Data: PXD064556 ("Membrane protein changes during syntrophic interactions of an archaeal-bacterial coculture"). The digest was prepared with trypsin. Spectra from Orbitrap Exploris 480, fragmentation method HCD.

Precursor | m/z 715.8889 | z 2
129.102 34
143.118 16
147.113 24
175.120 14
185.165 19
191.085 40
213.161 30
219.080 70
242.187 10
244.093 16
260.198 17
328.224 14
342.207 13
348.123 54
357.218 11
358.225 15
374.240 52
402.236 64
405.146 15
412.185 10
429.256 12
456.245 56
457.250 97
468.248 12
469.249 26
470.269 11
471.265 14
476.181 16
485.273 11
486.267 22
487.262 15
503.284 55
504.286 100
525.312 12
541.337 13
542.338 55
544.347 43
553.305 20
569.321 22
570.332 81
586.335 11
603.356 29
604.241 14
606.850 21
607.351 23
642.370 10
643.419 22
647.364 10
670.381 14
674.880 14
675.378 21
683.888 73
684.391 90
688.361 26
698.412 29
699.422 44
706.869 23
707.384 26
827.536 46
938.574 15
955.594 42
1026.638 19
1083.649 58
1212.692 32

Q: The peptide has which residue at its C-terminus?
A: K, that is, lysine.

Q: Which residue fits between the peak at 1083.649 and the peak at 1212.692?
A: For a gap of 129.043, the match is glutamate (E), with residue mass 129.043.

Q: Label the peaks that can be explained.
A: {"129.102": "y1-H2O", "147.113": "y1", "191.085": "a2", "219.080": "b2", "348.123": "b3", "402.236": "y4", "405.146": "b4", "412.185": "b5-CH4SO", "476.181": "b5", "604.241": "b6", "606.850": "y12 2+", "607.351": "y12 2+ isotope", "642.370": "y13 2+", "643.419": "y6", "683.888": "precursor-CH4SO 2+", "684.391": "precursor-CH4SO 2+ isotope", "827.536": "y8", "938.574": "y9-NH3", "955.594": "y9", "1026.638": "y10", "1083.649": "y11", "1212.692": "y12"}

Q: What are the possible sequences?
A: {"M[Oxidation]AEGAQLAIKPSAK": 0.99}

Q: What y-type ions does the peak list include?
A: y1, y4, y6, y8, y9, y10, y11, y12 and y13.

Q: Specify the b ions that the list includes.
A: b2, b3, b4, b5 and b6.